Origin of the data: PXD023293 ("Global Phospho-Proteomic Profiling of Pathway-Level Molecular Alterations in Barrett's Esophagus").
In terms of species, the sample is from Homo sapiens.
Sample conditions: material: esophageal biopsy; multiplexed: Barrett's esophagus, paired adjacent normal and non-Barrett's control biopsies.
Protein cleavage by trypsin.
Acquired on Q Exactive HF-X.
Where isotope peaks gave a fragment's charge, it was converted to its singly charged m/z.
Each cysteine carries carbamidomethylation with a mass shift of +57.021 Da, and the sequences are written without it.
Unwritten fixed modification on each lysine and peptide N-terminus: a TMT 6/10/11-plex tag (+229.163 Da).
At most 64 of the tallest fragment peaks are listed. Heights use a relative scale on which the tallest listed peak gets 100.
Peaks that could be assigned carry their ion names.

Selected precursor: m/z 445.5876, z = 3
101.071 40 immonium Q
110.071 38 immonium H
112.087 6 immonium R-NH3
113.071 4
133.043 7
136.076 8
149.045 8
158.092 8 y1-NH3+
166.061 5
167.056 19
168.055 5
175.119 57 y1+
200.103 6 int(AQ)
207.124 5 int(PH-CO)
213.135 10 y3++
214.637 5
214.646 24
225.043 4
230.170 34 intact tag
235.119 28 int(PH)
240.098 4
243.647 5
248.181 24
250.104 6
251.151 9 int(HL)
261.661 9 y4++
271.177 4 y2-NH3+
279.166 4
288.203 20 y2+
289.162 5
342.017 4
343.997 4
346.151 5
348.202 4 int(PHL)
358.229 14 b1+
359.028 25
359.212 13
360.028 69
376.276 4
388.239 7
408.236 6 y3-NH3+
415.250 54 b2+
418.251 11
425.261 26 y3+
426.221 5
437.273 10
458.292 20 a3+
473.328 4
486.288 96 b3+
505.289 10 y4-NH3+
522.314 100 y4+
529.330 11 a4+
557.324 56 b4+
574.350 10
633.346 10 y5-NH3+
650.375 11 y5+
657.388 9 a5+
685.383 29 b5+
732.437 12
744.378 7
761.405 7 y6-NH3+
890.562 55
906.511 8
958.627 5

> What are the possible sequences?
QGAAQQPHLR (very high, 99%)

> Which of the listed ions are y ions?
y1, y2, y3, y4 and y5.

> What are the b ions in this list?
b1, b2, b3, b4 and b5.

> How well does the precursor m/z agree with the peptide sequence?
Taking 445.5879 as the calculated m/z, the error equals -0.6 ppm.